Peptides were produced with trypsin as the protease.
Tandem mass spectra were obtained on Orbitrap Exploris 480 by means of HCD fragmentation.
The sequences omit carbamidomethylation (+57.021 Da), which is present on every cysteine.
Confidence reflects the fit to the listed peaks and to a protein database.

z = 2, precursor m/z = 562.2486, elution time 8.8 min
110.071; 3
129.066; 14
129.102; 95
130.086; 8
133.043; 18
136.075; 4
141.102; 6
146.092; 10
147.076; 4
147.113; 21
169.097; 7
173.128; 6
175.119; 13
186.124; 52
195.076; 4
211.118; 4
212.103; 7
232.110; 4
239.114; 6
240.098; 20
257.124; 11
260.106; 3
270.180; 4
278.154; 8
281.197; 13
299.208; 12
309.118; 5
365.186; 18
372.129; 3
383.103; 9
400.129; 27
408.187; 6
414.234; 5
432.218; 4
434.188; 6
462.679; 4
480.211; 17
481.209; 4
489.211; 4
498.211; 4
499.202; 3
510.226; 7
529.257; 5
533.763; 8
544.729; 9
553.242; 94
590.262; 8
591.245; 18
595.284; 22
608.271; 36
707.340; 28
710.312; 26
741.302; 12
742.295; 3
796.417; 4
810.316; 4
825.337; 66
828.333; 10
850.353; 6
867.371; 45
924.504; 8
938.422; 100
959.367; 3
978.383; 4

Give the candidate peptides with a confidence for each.
QQCVQDSMK
Estimated confidence: 0.99

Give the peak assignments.
129.10,y1-H2O
130.09,y1-NH3
133.04,C(cam) immonium
147.11,y1
232.11,internal CV-CO
239.11,b2-H2O
240.10,b2-NH3
257.12,b2
260.11,internal CV
278.15,y2
365.19,y3
400.13,b3-NH3
434.19,y7^2
480.21,y4
489.21,y8-H2O^2
499.20,b4-NH3
553.24,precursor-H2O^2
590.26,y5-H2O
591.25,y5-NH3
608.27,y5
707.34,y6
741.30,b6-H2O
828.33,b7-H2O
867.37,y7
959.37,b8-H2O
Further peaks fit a co-eluting peptide: GKLDDYQER (2+), giving y1 175.12, b2 186.12, b3 299.21, b4 414.23, y3 432.22, y4 595.28, y5 710.31, y6 825.34, y7 938.42